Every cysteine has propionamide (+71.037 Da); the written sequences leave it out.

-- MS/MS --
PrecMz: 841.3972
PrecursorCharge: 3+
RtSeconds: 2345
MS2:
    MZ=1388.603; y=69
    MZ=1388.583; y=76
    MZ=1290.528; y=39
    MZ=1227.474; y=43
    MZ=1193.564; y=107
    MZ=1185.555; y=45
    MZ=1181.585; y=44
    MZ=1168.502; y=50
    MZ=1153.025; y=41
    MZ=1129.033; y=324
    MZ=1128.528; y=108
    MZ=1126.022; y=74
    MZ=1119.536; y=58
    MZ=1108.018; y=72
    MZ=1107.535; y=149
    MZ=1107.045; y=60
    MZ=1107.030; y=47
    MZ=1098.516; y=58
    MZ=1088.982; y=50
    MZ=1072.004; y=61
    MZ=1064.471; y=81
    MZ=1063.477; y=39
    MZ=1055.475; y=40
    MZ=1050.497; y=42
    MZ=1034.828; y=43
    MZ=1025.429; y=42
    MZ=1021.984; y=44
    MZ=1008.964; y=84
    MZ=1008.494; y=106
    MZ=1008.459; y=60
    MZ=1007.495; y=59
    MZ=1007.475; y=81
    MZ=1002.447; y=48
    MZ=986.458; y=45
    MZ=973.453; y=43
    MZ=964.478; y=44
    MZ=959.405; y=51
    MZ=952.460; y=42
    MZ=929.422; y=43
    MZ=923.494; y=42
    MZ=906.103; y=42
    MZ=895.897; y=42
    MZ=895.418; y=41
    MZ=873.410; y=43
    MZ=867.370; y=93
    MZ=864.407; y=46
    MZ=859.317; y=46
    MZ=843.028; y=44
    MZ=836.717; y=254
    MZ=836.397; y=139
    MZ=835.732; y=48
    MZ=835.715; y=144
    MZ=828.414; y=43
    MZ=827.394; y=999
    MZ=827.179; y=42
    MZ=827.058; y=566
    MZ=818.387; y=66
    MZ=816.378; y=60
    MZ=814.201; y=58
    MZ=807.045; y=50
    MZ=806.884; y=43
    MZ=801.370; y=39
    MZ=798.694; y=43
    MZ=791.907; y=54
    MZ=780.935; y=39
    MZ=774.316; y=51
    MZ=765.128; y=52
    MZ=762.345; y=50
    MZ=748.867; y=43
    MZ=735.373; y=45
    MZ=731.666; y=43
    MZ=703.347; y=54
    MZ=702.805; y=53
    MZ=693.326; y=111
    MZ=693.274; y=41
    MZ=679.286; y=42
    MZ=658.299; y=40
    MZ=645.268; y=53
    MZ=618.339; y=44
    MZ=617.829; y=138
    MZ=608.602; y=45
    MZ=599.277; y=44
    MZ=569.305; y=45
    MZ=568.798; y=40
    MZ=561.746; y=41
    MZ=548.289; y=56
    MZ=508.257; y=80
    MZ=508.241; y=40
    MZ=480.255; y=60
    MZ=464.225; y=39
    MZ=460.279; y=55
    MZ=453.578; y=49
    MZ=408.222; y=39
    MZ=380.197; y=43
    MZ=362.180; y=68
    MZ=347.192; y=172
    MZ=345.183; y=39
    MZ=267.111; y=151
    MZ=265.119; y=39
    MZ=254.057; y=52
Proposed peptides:
1) HELQANCYEEVKDR(+0.98)CTLAEK: 0.50
2) HELQANCYEEVKDRCTLAEK picked at isotope +1: 0.05
A deamidated peptide is hard to tell from a heavier isotope of the unmodified one.
Observed mass: 2521.170 Da
Assignments, assuming the first: 267.111 b2+, 347.192 y3+, 362.180 b3-H2O+, 380.197 b3+, 460.279 y4+, 480.255 a4+, 508.257 b4+, 617.829 y10++, 693.326 b6+, 735.373 y6+, 828.414 y13++, 835.715 precursor-NH3+++, 867.370 b7+, 1007.475 y8+, 1063.477 y17-NH3++, 1072.004 y17++, 1119.536 y18-H2O++, 1128.528 y18++

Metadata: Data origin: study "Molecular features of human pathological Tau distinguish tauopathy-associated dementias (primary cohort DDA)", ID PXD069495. Source species: Homo sapiens. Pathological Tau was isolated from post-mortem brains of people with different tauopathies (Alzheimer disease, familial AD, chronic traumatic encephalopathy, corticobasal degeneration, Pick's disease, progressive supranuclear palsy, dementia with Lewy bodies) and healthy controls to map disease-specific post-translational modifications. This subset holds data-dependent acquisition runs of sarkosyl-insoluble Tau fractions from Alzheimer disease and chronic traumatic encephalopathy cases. Conditions of this sample: material: cerebral cortex; clinical group: Alzheimer disease; extract: sarkosyl-insoluble fraction. Protein digestion was performed with trypsin. Spectra from timsTOF Pro.